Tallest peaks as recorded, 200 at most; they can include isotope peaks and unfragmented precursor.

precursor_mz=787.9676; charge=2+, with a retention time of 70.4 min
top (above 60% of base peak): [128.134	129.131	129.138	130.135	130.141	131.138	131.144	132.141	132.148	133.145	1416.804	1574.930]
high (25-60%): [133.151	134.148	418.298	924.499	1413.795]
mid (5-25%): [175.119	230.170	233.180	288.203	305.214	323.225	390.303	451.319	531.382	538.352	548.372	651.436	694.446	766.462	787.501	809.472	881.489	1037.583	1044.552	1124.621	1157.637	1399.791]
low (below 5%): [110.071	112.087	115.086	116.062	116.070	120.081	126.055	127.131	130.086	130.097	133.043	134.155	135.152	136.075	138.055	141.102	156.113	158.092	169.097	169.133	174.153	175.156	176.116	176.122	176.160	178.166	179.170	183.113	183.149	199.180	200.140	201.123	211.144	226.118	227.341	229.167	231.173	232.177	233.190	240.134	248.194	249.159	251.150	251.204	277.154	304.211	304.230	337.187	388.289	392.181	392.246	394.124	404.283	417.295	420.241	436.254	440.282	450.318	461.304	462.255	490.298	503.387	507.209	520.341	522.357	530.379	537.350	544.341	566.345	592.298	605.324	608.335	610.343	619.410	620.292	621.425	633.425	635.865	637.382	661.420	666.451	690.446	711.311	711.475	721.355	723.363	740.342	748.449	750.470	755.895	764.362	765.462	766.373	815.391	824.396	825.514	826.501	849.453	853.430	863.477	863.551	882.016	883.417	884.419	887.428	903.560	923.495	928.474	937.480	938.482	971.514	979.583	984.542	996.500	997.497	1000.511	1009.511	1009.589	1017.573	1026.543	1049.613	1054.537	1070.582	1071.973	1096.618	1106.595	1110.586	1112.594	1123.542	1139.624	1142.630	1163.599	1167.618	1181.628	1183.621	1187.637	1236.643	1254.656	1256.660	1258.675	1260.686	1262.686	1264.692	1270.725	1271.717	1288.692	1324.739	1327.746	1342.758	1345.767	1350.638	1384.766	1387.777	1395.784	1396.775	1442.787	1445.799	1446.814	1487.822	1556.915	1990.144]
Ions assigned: 451.319: y1 +K(tmtpro), 538.352: y2 +S, 651.436: y3 +L, 766.462: y4 +D, 881.489: y5 +D, 1044.552: y6 +Y, 1157.637: y7 +I, 418.298: b1 +(tmtpro)-I, 531.382: b2 +I, 694.446: b3 +Y, 809.472: b4 +D, 924.499: b5 +D, 1037.583: b6 +L, 1124.621: b7 +S, 520.341: y2-H2O, 633.425: y3-H2O, 748.449: y4-H2O, 863.477: y5-H2O, 1026.543: y6-H2O, 1139.624: y7-H2O, 1106.595: b7-H2O, 390.303: a1, 503.387: a2, 666.451: a3, 1009.589: a6, 1096.618: a7, 1574.930: precursor, 183.113: int LS-H2O, 201.123: int LS, 249.159: int IY-CO, 277.154: int IY, 392.181: int IYD, 394.124: int YDD, 507.209: int IYDD, 136.075: imm. Y, 305.214: intact tag, 127.131: tag reporter, 128.134: tag reporter, 129.131: tag reporter, 129.138: tag reporter, 130.135: tag reporter, 130.141: tag reporter, 131.138: tag reporter, 131.144: tag reporter, 132.141: tag reporter, 132.148: tag reporter, 133.145: tag reporter, 133.151: tag reporter, 134.148: tag reporter, 134.155: tag reporter, 135.152: tag reporter
Best match: (tmtpro)-IIYDDLSK(tmtpro), probability 0.99
Formula: C60[13C]14H121N11[15N]4O21
Mass error: -0.4 ppm
Intensity explained: 78%
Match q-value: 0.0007
Termini: one end was not made by the enzyme

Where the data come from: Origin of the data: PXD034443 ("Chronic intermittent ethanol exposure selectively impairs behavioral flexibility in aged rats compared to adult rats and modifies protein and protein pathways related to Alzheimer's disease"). Derived from Rattus norvegicus. The peptides result from digestion with trypsin. For these measurements the instrument was Q Exactive HF.